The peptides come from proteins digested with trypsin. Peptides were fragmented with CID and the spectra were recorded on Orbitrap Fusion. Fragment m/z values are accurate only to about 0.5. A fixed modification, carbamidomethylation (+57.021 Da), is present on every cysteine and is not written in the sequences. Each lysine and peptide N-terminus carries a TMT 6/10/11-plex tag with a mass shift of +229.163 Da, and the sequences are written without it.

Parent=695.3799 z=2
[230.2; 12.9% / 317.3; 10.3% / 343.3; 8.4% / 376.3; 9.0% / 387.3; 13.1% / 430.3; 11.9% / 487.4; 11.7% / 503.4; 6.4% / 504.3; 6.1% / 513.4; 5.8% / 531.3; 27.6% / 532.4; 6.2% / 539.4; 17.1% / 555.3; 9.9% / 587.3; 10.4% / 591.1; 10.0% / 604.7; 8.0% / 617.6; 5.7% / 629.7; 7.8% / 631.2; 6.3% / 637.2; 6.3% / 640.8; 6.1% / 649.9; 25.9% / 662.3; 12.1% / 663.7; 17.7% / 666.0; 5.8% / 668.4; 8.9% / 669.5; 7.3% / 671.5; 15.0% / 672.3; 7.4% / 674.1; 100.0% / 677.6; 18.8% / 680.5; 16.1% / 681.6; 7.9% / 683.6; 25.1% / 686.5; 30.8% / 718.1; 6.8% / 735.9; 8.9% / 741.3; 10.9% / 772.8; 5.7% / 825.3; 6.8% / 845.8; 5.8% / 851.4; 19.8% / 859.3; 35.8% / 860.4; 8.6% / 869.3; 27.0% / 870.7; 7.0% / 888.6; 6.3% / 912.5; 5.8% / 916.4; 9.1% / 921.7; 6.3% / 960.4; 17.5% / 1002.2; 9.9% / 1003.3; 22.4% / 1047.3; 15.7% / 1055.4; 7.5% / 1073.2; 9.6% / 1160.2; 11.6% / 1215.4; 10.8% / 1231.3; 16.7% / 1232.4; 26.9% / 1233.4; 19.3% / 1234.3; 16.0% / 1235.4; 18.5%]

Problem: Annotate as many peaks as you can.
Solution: 859.3 = y6 | 960.4 = y7 +T | 317.3 = b1 +S | 430.3 = b2 +L | 531.3 = b3 +T | 741.3 = b5 +PL | 869.3 = b6 +Q | 631.2 = y4-H2O | 513.4 = b3-H2O | 851.4 = b6-H2O | 503.4 = a3 | 686.5 = p-H2O++ | 532.4 = b3 13C | 860.4 = y6 13C

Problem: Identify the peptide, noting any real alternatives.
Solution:
1) SLTPLQWCR	high, 99%